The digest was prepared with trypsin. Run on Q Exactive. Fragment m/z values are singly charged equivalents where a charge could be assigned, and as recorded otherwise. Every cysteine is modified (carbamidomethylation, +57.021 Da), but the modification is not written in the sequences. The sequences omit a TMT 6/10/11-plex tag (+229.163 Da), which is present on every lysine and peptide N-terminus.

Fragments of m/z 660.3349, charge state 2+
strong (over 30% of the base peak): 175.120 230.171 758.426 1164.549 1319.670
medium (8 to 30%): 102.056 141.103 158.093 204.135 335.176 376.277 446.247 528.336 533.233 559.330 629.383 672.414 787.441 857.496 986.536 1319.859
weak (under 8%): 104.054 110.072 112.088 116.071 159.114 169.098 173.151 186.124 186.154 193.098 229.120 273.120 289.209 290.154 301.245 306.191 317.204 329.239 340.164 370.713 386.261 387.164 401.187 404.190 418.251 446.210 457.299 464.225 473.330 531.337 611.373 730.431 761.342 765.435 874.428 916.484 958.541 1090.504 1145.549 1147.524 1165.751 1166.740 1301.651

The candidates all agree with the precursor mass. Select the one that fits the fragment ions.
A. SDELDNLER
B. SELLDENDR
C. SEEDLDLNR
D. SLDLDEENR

B (SELLDENDR). b and y ions matched to peaks: 3 for A, 12 for B, 5 for C and 3 for D.

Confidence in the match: 0.99
Identified fragments:
102.06 imm. E
112.09 imm. R-NH3
158.09 y(1)-NH3
175.12 y(1)
230.17 tag ion
273.12 y(2)-NH3
289.21 a(1)
317.20 b(1)
387.16 y(3)-NH3
404.19 y(3)
418.25 a(2)
446.25 b(2)
531.34 a(3)
533.23 y(4)
559.33 b(3)
672.41 b(4)
761.34 y(6)
787.44 b(5)
874.43 y(7)
916.48 b(6)
1145.55 b(8)
1319.67 precursor